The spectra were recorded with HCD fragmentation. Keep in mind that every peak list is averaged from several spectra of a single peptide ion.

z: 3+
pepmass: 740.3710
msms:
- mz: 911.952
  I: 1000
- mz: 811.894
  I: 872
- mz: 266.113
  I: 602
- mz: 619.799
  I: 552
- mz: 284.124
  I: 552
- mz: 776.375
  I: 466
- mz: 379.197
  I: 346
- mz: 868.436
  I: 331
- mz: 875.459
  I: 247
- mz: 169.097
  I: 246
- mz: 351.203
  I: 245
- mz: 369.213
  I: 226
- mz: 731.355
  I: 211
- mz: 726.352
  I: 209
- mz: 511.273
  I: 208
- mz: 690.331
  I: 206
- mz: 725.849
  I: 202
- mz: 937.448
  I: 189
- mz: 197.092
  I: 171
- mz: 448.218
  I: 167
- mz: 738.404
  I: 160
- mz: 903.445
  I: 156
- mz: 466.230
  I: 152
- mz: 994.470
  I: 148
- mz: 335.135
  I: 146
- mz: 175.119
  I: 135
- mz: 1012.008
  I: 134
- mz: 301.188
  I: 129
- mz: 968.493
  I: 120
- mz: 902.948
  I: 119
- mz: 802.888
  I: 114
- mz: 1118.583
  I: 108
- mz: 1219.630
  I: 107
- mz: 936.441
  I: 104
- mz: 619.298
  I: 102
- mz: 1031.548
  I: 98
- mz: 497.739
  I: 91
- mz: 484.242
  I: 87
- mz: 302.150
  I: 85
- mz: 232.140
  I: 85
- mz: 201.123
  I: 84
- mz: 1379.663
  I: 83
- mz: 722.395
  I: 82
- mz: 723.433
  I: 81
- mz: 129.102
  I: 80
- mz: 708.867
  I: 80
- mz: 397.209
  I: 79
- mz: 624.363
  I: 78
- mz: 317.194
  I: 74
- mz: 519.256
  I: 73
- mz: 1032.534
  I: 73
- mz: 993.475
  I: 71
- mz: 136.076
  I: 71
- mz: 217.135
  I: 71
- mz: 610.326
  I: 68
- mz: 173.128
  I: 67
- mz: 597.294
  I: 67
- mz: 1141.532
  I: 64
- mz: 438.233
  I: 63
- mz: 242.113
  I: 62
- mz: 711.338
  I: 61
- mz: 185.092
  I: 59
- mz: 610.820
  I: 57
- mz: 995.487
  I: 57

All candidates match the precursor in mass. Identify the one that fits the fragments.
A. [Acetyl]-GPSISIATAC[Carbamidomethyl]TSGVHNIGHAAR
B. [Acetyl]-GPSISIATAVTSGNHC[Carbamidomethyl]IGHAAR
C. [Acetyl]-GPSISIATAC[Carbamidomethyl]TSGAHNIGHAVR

Candidate A. Series b and y, matched ions: 23 for A, 17 for B and 18 for C.

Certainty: 99%
Marked peaks: a2 169.097 | SI-CO internal 173.128 | y1 175.119 | PS internal 185.092 | b2 197.092 | SI internal 201.123 | b3-H2O 266.113 | b3 284.124 | y3 317.194 | a4 369.213 | b4-H2O 379.197 | b4 397.209 | y8++ 438.233 | b5-H2O 466.230 | b5 484.242 | y5 511.273 | y6 624.363 | y13++ 690.331 | y14++ 725.849 | y14++ iso1 726.352 | y7 738.404 | y15++ 776.375 | y16-H2O++ 802.888 | y16++ 811.894 | y17++ 868.436 | y8 875.459 | y18-H2O++ 902.948 | y18-NH3++ 903.445 | y18++ 911.952 | y19++ 968.493 | y20++ 1012.008 | y10 1031.548 | y10 iso1 1032.534 | y11 1118.583 | y12 1219.630 | y13 1379.663